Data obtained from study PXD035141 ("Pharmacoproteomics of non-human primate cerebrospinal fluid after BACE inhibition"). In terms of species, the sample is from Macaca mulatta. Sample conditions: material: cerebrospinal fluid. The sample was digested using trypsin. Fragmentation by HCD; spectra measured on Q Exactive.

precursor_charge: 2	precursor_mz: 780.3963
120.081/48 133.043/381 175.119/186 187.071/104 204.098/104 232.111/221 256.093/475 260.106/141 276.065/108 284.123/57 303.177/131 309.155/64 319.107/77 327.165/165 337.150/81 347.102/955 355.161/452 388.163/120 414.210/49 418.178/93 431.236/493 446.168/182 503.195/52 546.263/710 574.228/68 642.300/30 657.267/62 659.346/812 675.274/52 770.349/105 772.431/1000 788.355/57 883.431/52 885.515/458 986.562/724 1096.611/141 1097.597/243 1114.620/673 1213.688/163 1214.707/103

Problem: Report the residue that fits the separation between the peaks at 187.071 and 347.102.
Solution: Observed 160.031, residue mass 160.031, matched to cysteine (C) with carbamidomethylation.

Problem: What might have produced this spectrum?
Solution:
1. ADC(cam)VQTLLLDQQR [confident]

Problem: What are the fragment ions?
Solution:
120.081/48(?) 133.043/381(C(cam) immonium) 175.119/186(y1) 187.071/104(b2) 204.098/104(?) 232.111/221(internal C(cam)V-CO) 256.093/475(?) 260.106/141(internal C(cam)V) 276.065/108(internal DC(cam)) 284.123/57(?) 303.177/131(y2) 309.155/64(?) 319.107/77(a3) 327.165/165(?) 337.150/81(?) 347.102/955(b3) 355.161/452(?) 388.163/120(internal C(cam)VQ) 414.210/49(y3-NH3) 418.178/93(a4) 431.236/493(y3) 446.168/182(b4) 503.195/52(?) 546.263/710(y4) 574.228/68(b5) 642.300/30(?) 657.267/62(b6-H2O) 659.346/812(y5) 675.274/52(b6) 770.349/105(b7-H2O) 772.431/1000(y6) 788.355/57(b7) 883.431/52(b8-H2O) 885.515/458(y7) 986.562/724(y8) 1096.611/141(y9-H2O) 1097.597/243(y9-NH3) 1114.620/673(y9) 1213.688/163(y10) 1214.707/103(?)

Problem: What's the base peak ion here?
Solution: The peak at m/z 772.431 is y6: the last 6 residues (LLDQQR), charge 1+.

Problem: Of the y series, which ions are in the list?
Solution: y1, y2, y3, y4, y5, y6, y7, y8, y9 and y10.